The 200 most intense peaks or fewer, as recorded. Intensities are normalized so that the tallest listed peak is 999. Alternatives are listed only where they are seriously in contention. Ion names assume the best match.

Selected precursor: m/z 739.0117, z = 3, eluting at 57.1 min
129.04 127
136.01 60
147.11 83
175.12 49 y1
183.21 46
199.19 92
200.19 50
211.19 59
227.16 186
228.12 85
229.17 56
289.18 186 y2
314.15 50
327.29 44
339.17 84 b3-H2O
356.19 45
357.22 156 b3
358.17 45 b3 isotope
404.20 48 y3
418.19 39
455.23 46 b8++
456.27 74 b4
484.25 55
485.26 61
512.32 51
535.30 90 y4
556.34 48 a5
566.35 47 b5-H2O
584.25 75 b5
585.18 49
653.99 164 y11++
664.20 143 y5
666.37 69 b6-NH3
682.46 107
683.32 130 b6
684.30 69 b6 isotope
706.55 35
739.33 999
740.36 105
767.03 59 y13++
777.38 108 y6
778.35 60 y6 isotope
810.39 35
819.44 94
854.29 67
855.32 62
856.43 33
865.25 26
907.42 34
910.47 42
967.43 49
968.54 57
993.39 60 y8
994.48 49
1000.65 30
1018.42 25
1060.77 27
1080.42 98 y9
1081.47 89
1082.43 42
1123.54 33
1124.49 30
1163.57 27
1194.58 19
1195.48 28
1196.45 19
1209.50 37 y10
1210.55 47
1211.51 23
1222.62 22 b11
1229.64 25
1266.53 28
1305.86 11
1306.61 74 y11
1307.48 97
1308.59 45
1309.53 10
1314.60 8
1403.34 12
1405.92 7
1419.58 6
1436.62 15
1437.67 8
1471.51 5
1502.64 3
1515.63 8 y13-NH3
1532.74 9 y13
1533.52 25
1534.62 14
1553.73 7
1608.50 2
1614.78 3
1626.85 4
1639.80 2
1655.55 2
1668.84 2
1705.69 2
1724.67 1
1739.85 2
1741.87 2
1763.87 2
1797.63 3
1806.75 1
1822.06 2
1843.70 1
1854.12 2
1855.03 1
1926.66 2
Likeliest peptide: VEQVQVPEPESSELEMDNR
Match confidence: high, 99%
Mods: none
Elemental formula: C91H147N25O37S
Precursor error: +1.0 ppm
Intensity explained: 35%
Cleavages seen: 14 of 18
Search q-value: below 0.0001
Measured neutral mass: 2214.013 Da
Residues the ladder does not order: V1-Q3, P7-E8, S12-E13

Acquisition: Sampled organism(s): Xenopus laevis. Experimental condition: material: egg extract; extract: biotinylated H3.3 N-terminal tail peptide pull-down, streptavidin beads. Cleavage enzyme: trypsin. These are HCD spectra acquired on Orbitrap Fusion. The fragment scans are low resolution (about ±0.5 m/z).